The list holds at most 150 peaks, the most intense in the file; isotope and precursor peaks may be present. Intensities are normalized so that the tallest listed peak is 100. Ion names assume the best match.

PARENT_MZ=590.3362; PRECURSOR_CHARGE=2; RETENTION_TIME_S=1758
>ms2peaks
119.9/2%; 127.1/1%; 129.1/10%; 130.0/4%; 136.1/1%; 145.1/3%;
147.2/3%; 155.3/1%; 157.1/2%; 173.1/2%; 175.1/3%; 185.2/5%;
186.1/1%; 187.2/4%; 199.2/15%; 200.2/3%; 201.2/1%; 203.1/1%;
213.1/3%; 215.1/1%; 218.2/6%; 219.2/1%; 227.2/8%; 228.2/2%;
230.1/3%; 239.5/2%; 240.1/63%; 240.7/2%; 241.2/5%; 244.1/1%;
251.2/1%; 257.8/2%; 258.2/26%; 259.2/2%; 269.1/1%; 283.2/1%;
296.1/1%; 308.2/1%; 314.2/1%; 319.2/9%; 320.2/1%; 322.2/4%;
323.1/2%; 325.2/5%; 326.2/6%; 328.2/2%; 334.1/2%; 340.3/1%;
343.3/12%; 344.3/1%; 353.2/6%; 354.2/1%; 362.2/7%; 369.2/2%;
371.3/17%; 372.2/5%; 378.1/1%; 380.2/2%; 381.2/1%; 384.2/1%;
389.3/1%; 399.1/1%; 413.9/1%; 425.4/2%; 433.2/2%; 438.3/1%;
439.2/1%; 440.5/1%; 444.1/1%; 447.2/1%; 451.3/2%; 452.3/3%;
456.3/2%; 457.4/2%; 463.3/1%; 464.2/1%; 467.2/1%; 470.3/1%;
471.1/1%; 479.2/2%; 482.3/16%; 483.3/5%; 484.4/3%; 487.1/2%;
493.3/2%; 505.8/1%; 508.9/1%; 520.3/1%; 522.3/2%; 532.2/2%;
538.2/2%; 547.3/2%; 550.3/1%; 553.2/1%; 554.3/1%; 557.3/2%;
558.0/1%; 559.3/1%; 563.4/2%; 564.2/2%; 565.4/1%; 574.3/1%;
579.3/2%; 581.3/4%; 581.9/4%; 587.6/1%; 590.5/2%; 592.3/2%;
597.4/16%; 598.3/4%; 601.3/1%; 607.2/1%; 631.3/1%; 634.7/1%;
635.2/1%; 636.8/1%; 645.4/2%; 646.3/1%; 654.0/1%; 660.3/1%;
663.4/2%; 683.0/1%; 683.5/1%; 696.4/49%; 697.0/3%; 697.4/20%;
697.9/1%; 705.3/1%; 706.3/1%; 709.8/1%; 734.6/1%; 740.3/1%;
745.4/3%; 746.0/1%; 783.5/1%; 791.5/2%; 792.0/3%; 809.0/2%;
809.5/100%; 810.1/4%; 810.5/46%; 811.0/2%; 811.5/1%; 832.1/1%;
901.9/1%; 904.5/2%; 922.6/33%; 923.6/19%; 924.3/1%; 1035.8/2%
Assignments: y1 = 147.2; y2 = 218.2; y3 = 319.2; y4 = 482.3; y5 = 597.4; y6 = 696.4; y7 = 809.5; y8 = 922.6; y9 = 1035.8; b2 = 145.1; b3 = 258.2; b4 = 371.3; y1-H2O = 129.1; b3-H2O = 240.1; b4-H2O = 353.2; a3 = 230.1; a4 = 343.3; p-H2O^2+ = 581.3; b4-H2O iso1 = 354.2; b4 iso1 = 372.2; y4 iso1 = 483.3; y5 iso1 = 598.3; y8 iso1 = 923.6
Candidate: GSLILVDYTAK, 99%
Modified residues: none
Error: +2.7 ppm
Protein match: Peptidyl-prolyl cis-trans isomerase (Nmar_1730, A9A2U9)
Species: Nitrosopumilus maritimus
Neutral mass: 1178.658 Da

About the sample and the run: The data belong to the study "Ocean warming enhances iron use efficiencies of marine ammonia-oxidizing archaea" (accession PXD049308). The sample under study is from Nitrosopumilus maritimus SCM1. Cleaved with trypsin. Data acquired on Orbitrap Fusion. Expect fragment mass errors of up to 0.5 m/z.